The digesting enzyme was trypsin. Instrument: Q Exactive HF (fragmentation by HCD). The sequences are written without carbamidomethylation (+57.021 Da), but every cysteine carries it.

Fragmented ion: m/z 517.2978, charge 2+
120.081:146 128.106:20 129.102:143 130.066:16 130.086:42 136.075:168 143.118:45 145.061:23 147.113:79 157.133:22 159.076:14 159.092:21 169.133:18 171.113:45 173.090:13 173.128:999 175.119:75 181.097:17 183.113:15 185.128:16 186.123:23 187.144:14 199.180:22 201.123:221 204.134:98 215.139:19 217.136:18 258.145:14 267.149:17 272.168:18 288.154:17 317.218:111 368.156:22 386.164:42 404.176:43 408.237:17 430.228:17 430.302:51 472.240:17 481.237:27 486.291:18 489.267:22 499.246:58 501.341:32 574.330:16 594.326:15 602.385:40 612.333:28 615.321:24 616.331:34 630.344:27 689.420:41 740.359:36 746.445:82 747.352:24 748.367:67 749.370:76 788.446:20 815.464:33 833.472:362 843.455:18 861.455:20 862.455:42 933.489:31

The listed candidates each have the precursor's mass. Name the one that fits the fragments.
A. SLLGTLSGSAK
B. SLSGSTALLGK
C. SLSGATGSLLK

SLSGSTALLGK, choice B.

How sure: confident
Peaks accounted for: 173.128 -> a2, 833.472 -> y9, 201.123 -> b2, 129.102 -> y1-H2O, 317.218 -> y3, 204.134 -> y2, 746.445 -> y8, 147.113 -> y1, 430.302 -> y4, 171.113 -> int(LG), 143.118 -> int(LG-CO), 130.086 -> y1-NH3, 689.420 -> y7, 602.385 -> y6, 815.464 -> y9-H2O, 501.341 -> y5, 186.123 -> y2-H2O, 145.061 -> int(SG), 157.133 -> int(AL-CO), 408.237 -> y9-H2O^2, 288.154 -> b3, 185.128 -> int(AL), 183.113 -> b2-H2O, 258.145 -> int(LSG), 173.090 -> int(TA)